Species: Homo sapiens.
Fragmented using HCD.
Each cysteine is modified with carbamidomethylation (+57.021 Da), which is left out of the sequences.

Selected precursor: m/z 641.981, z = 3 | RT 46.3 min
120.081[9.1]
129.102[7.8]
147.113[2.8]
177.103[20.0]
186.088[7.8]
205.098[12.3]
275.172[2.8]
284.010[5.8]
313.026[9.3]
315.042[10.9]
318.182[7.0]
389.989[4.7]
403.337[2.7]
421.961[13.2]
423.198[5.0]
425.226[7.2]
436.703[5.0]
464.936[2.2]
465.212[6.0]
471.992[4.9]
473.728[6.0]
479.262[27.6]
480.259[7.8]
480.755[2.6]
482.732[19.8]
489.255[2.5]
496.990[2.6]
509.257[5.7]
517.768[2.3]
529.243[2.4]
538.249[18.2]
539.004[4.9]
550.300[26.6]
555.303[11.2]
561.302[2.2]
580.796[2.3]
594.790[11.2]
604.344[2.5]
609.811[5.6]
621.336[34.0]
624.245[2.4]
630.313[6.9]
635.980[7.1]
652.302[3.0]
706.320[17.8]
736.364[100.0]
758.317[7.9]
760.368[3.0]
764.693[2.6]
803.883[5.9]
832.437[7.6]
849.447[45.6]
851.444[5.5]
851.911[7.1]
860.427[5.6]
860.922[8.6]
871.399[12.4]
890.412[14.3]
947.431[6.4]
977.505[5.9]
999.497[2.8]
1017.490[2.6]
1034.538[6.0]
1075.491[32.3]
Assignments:
147.113  y1 +K
275.172  y2 +Q
479.262  y4 +GF
550.300  y5 +A
621.336  y6 +A
736.364  y7 +D
849.447  y8 +L
425.226  y8++
977.505  y9 +Q
489.255  y9++
517.768  y10++ +G
609.811  y12++ +PS
706.320  b5
890.412  b7 +PS
947.431  b8 +G
1075.491  b9 +Q
538.249  b9++
594.790  b10++ +L
652.302  b11++ +D
129.102  y1-H2O
509.257  y10-NH3++
436.703  b7-H2O++
465.212  b8-H2O++
529.243  b9-H2O++
635.980  prec-H2O+++
177.103  int. GF-CO
186.088  int. GQ
205.098  int. GF
120.081  immonium F
Putative IDs: {"[Acetyl]-FIKDCPSGQLDAAGFQK": "almost certain, 99%"}
Mods: acetylation on the N-terminus; Theoretical neutral mass: 1922.9196 Da; Intensity explained: 68%; Backbone bonds with an ion: 10 of 16; Precursor neutral mass: 1922.921 Da; Order not shown by the fragments: F1-C5, P6-S7, G14-F15